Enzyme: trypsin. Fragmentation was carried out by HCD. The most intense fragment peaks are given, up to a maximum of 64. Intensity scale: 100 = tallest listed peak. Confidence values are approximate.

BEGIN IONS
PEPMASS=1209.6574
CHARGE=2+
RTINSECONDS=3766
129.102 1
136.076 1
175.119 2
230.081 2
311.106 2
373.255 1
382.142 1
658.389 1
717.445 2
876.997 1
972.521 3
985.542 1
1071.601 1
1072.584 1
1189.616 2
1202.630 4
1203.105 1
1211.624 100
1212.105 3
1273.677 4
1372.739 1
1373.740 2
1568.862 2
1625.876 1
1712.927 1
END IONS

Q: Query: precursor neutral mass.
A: 2417.300 Da, found by subtracting 1.00728 from the m/z and multiplying the difference by 2.

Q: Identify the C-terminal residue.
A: Arginine (R)

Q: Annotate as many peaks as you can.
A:
m/z 175.119: y_1 +R
m/z 373.255: y_3 +VV
m/z 658.389: y_6 +GLD
m/z 972.521: y_8 +WQ
m/z 1071.601: y_9 +V
m/z 1202.630: y_10 +M
m/z 1273.677: y_11 +A
m/z 1372.739: y_12 +V
m/z 1568.862: y_14 +PV
m/z 1625.876: y_15 +G
m/z 1712.927: y_16 +S
m/z 136.076: Imm-Y
m/z 1373.740: y_12 M+1

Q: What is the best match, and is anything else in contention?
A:
1) LVKYMASGPVVAMVWQGLDVVR (firm)

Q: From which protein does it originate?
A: Nucleoside diphosphate kinase 3 (NME3, Q13232), residues 81 to 102.

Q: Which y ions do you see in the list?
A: y1, y3, y6, y8, y9, y10, y11, y12, y14, y15 and y16.